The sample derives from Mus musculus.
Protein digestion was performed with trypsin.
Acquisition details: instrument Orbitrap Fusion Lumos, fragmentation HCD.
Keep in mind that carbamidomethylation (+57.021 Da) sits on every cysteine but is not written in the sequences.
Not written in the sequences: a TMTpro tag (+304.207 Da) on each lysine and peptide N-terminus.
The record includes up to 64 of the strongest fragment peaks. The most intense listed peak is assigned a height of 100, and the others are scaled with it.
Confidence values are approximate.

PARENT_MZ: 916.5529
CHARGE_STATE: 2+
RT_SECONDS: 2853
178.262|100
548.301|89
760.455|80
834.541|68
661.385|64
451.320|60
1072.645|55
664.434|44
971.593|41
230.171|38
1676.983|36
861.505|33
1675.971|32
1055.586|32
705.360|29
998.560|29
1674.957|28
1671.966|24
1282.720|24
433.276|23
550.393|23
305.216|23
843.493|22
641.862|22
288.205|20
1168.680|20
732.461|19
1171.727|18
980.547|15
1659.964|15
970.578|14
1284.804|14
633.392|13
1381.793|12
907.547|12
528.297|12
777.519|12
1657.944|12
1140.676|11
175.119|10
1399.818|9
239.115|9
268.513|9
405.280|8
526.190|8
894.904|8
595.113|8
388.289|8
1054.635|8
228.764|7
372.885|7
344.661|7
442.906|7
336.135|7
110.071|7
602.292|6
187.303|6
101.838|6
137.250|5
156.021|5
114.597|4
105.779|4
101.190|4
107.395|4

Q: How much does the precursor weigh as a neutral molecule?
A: In daltons, 1831.091, from (m/z − 1.00728) × 2.

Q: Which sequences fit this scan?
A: QDLVTHGINVK (confidence 99%)

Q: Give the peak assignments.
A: 548.30 b2, 760.46 b4, 834.54 y5, 661.39 b3, 451.32 y1, 1072.65 y7, 664.43 y3, 971.59 y6, 861.51 b5, 1055.59 b7, 998.56 b6, 1282.72 b9, 433.28 b1, 550.39 y2, 305.22 cleaved tag, 843.49 b5-H2O, 641.86 b9^2+, 1168.68 b8, 732.46 a4, 1171.73 y8, 980.55 b6-H2O, 1284.80 y9, 633.39 a3, 1381.79 b10, 907.55 precursor-H2O^2+, 528.30 b7^2+, 777.52 y4, 1140.68 a8, 1399.82 y10, 239.12 internal TH, 405.28 a1, 1054.64 y7-H2O, 110.07 H immonium

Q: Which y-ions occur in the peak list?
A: y1, y2, y3, y4, y5, y6, y7, y8, y9 and y10.

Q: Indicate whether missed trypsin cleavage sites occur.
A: No missed cleavages.